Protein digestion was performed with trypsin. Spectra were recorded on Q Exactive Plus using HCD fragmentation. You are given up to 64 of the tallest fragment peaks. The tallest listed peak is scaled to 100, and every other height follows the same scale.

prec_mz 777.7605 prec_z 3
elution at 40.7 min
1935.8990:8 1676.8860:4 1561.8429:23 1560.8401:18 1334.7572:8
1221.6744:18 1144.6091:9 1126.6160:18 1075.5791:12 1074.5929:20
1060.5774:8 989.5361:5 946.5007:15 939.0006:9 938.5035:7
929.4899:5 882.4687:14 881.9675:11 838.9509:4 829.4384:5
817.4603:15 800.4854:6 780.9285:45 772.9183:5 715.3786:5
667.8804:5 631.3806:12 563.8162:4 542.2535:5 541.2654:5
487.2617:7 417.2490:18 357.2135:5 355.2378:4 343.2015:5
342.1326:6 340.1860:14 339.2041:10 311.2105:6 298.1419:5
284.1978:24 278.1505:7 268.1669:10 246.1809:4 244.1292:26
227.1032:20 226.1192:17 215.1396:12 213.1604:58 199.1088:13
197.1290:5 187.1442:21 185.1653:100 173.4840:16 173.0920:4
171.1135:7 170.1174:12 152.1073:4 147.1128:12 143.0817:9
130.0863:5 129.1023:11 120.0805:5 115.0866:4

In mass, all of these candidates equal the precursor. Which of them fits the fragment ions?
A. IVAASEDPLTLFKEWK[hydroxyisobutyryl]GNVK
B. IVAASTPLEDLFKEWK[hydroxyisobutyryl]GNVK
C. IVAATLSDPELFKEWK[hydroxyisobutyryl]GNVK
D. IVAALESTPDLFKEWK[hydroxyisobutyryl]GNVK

IVAATLSDPELFKEWK[hydroxyisobutyryl]GNVK, choice C. Matched b and y ions per candidate: 13 for A, 13 for B, 17 for C and 13 for D.

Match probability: 90%
Identified fragments: y1 +K at 147.11, y2 +V at 246.18, y4 +GN at 417.25, y5 +K[hydroxyisobutyryl] at 631.38, y6 +W at 817.46, y7 +E at 946.50, y8 +K at 1074.59, y9 +F at 1221.67, y10 +L at 1334.76, y10^2 at 667.88, y12 +PE at 1560.84, y12^2 at 780.93, y14^2 +SD at 881.97, y15^2 +L at 938.50, b2 +IV at 213.16, b3 +A at 284.20, b4 +A at 355.24, y1-H2O at 129.10, y1-NH3 at 130.09, y3-NH3 at 343.20, y7-NH3 at 929.49, y13-H2O^2 at 829.44, a2 at 185.17, internal-AA-CO at 115.09, internal-AA at 143.08, internal-VA at 171.11, internal-AT at 173.09, internal-TL-CO at 187.14, internal-TL-H2O at 197.13, internal-PE-CO at 199.11, internal-TL at 215.14, internal-AAT-H2O at 226.12, internal-PE at 227.10, internal-AAT at 244.13, internal-PEL at 340.19, internal-DPE at 342.13, internal-AATL at 357.21, imm F at 120.08, y14^2 isotope at 882.47, y15^2 isotope at 939.00, y12 isotope at 1561.84